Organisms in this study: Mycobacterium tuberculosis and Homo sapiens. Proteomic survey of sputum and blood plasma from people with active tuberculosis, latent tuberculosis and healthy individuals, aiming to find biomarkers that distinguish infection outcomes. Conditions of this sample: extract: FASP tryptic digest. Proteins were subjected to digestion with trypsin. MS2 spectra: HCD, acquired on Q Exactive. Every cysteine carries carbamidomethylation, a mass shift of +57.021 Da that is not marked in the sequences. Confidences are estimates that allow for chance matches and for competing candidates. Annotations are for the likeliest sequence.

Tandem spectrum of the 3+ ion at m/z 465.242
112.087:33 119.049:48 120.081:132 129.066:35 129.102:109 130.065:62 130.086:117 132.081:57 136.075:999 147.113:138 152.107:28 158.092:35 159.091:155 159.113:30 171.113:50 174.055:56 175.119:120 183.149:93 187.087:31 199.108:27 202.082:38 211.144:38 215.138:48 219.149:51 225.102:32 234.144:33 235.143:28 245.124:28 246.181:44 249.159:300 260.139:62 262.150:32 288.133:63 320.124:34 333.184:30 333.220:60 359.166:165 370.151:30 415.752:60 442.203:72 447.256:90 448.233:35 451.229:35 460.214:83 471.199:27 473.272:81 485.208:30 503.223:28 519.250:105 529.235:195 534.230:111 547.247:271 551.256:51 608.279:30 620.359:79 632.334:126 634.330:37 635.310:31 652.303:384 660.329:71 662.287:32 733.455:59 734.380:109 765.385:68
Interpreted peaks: 112.087 -> imm R-NH3 | 129.102 -> y1-H2O | 130.086 -> y1-NH3 | 147.113 -> y1 | 159.091 -> imm W | 246.181 -> y2 | 359.166 -> b3 | 442.203 -> b4-H2O | 447.256 -> y4 | 460.214 -> b4 | 519.250 -> a5 | 529.235 -> b5-H2O | 547.247 -> b5 | 632.334 -> a6 | 660.329 -> b6 | 734.380 -> y6
Match: RSDTSLTWNSVK, 99%
Modified residues: none
Monoisotopic mass: 1392.6997 Da
Intensity explained: 33%
Protein: Lactotransferrin (LTF, P02788)
Location: 462-473
Species: Homo sapiens
Order taken from the database: R1-D3, T7-W8, N9-S10